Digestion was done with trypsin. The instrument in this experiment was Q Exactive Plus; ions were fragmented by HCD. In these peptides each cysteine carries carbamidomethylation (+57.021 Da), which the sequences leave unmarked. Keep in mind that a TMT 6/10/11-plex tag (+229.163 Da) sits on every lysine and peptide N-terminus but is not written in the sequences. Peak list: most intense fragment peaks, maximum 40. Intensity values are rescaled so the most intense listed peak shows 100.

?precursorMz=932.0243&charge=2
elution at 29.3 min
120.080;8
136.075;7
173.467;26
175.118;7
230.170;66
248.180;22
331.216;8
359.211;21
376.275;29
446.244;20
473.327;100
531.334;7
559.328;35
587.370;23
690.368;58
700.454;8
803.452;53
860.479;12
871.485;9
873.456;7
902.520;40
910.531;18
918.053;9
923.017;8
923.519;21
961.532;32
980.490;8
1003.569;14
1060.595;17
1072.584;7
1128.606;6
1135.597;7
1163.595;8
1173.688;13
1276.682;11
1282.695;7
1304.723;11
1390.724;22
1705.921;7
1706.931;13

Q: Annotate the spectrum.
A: 376.275 = y1 +K | 473.327 = y2 +P | 587.370 = y3 +N | 700.454 = y4 +L | 860.479 = y5 +C | 961.532 = y6 +T | 1060.595 = y7 +V | 1173.688 = y8 +L | 1304.723 = y9 +M | 359.211 = b1 +E | 446.244 = b2 +S | 559.328 = b3 +L | 690.368 = b4 +M | 803.452 = b5 +L | 902.520 = b6 +V | 1003.569 = b7 +T | 1163.595 = b8 +C | 1276.682 = b9 +L | 1390.724 = b10 +N | 331.216 = a1 | 531.334 = a3 | 1135.597 = a8 | 923.017 = prec-H2O²⁺ | 923.519 = prec-NH3²⁺ | 230.170 = intact tag

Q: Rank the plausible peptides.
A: ESLMLVTCLNPK - 99%

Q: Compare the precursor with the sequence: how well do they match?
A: The error is -3.8 ppm, given a calculated m/z of 932.0278.

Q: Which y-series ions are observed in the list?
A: y1, y2, y3, y4, y5, y6, y7, y8 and y9.

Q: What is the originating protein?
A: fumarate hydratase (CTHT_0012530, G0S168, Chaetomium thermophilum), residues 481 to 492.

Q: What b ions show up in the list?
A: b1, b2, b3, b4, b5, b6, b7, b8, b9 and b10.